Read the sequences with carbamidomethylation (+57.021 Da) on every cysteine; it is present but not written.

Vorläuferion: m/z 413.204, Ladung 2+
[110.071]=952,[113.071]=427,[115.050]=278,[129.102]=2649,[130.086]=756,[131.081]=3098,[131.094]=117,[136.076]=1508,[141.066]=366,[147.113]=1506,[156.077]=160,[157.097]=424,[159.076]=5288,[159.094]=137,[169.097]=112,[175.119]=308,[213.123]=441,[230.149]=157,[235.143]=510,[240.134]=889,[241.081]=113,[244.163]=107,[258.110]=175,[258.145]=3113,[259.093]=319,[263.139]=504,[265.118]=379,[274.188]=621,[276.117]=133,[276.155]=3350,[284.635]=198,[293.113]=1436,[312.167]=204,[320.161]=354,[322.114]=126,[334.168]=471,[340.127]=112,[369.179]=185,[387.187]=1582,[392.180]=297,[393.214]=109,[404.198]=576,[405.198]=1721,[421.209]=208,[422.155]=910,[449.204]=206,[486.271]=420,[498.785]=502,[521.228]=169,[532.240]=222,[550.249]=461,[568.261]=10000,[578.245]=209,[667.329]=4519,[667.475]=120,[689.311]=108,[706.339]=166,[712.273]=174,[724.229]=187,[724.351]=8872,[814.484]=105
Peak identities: 568.261: y4 | 724.351: y6 | 159.076: b2 | 667.329: y5 | 276.155: y2 | 258.145: b3 | 131.081: a2 | 129.102: y1-H2O | 405.198: y3 | 387.187: y3-H2O | 136.076: immonium Y | 147.113: y1 | 293.113: int YE | 422.155: int YEE | 240.134: b3-H2O | 130.086: y1-NH3 | 404.198: precursor-H2O++ | 235.143: int VY-CO | 263.139: int VY | 334.168: y5++ | 550.249: b5 | 157.097: int GV | 265.118: int YE-CO | 141.066: b2-H2O | 320.161: int GVY | 259.093: int EE | 392.180: int VYE | 532.240: b5-H2O | 421.209: b4 | 449.204: int GVYE | 284.635: y4++ | 706.339: y6-H2O | 230.149: a3 | 241.081: int EE-H2O | 393.214: a4
Proposed sequence: TGVYEEK (very high)
Modified residues: none; Monoisotopic mass: 824.3916 Da; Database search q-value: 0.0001; Protein: Calnexin (Canx, P35564); Protein positions: 212-218; Residues whose order the peaks leave open: none

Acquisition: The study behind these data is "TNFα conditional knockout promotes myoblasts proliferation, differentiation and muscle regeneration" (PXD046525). The sample was obtained from Mus musculus. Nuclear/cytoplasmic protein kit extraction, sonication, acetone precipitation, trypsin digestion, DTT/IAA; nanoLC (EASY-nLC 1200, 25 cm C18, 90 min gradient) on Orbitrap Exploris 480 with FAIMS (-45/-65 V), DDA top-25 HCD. Experimental condition: material: primary myoblasts; genotype: floxed control (Tnf flox); time: 2 days differentiation; extract: cytoplasmic protein fraction. Peptides were produced with trypsin as the protease. Spectra were acquired by HCD fragmentation; the instrument was Orbitrap Exploris 480.